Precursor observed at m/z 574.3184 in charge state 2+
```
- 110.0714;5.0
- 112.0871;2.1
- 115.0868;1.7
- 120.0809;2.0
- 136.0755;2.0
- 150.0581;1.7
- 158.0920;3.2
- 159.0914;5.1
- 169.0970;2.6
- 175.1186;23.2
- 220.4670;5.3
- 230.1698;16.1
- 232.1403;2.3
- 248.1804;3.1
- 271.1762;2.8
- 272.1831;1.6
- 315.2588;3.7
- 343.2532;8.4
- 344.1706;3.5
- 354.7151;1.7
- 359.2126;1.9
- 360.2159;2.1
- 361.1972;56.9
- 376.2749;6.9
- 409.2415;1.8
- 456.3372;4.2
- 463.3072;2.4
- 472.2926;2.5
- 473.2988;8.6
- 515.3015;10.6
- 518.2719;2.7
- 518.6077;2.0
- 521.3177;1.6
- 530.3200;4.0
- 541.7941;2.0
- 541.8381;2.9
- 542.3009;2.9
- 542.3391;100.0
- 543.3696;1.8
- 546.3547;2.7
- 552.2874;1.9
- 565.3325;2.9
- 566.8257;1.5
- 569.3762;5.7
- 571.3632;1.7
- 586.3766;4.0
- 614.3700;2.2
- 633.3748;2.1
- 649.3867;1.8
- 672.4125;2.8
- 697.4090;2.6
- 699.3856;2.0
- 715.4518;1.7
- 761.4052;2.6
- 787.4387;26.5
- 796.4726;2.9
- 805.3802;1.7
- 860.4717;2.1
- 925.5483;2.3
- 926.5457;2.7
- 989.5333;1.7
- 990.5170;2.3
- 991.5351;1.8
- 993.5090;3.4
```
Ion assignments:
112.0871	Imm-R-NH3
158.0920	y1-NH3
159.0914	Imm-W
175.1186	y1
230.1698	tag ion
315.2588	a1
343.2532	b1
344.1706	y2-NH3
361.1972	y2
456.3372	b2
543.3696	b3
672.4125	b4
787.4387	b5
805.3802	y6
Best hit: (tmt)-ILSEDWR
Confidence: confident, 99%
Mods: a TMT 6/10/11-plex tag on the N-terminus
Calculated mass: 1146.6236 Da
Mass error: -1.2 ppm
Explained intensity: 40%
Cleavages seen: 6 of 6
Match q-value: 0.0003
Taxon: Oceanidesulfovibrio marinus
Measured neutral mass: 1146.622 Da
Stretches of unproven order: none
Probable second peptide in the scan: (tmt)-GLDVM(ox)VIR (2+), giving b3 515.3015, b4 614.3700, y5 633.3748, b5 761.4052, b6 860.4717

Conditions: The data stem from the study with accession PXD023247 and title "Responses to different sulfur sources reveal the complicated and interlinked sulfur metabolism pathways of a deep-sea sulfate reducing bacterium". The sample was prepared from Oceanidesulfovibrio marinus. Sample details: run type: fraction series; strain: CS1; material: cells. Enzyme: trypsin. MS instrument: Q Exactive Plus | fragmentation: HCD.